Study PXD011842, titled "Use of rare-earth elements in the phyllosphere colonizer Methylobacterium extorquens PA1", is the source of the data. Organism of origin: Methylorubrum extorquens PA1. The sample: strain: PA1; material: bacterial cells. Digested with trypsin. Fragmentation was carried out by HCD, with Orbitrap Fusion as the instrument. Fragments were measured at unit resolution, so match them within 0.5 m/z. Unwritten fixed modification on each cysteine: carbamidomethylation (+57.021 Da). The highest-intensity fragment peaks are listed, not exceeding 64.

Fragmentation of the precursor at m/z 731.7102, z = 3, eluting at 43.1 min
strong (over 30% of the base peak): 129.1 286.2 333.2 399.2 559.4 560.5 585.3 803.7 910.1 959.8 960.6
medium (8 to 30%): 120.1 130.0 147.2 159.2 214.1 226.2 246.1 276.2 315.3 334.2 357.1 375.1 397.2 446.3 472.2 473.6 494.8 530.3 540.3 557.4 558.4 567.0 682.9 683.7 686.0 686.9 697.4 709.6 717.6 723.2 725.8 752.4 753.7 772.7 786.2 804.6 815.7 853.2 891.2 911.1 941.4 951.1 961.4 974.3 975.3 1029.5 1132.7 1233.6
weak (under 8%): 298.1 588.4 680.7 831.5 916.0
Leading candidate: FKVNVTAAETADDASRAEAVK 99%
Calculated mass: 2192.1073 Da
Precursor mass error: +0.7 ppm
Cleavages seen: 9 of 20
Observed mass: 2192.109 Da
Peaks accounted for:
120.1,imm F
129.1,y1-H2O
147.2,y1
159.2,y3++
246.1,y2
276.2,b2
375.1,b3
446.3,y4
567.0,y11++ or b11++
588.4,b5
717.6,y14++ or b14++
725.8,precursor-H2O+++
803.7,y16++
853.2,y17++
910.1,y18++
959.8,y19++
1132.7,b11 or y11
1233.6,y12